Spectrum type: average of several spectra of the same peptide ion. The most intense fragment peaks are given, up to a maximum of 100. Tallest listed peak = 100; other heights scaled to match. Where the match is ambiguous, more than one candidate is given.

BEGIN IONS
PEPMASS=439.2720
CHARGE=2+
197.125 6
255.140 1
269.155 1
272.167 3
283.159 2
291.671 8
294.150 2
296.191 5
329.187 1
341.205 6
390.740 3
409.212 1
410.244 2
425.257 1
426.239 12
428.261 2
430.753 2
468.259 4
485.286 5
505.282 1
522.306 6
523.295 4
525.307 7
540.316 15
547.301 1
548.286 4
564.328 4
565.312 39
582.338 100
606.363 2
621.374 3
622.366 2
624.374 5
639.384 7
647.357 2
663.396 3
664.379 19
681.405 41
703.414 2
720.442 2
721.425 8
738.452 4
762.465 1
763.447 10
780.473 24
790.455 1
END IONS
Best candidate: PVVPGRPR
Match confidence: 99%
Modified residues: none
Elemental formula: C39H68N14O9
Theoretical neutral mass: 876.5294 Da
Bonds covered: 7 of 7
Stretches of unproven order: none
Fragment ions: {"197.125": "b2", "255.140": "y2-17", "272.167": "y2", "283.159": "y5-17^2", "291.671": "y5^2", "296.191": "b3", "341.205": "y6^2", "390.740": "y7^2", "410.244": "internal-VPGR", "428.261": "y3", "430.753": "precursor-17^2", "468.259": "y4-17", "485.286": "y4", "565.312": "y5-17", "582.338": "y5", "606.363": "b6", "664.379": "y6-17", "681.405": "y6", "703.414": "b7", "763.447": "y7-17", "780.473": "y7"}

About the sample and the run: Biological source: Zea mays. Fragmentation = CID.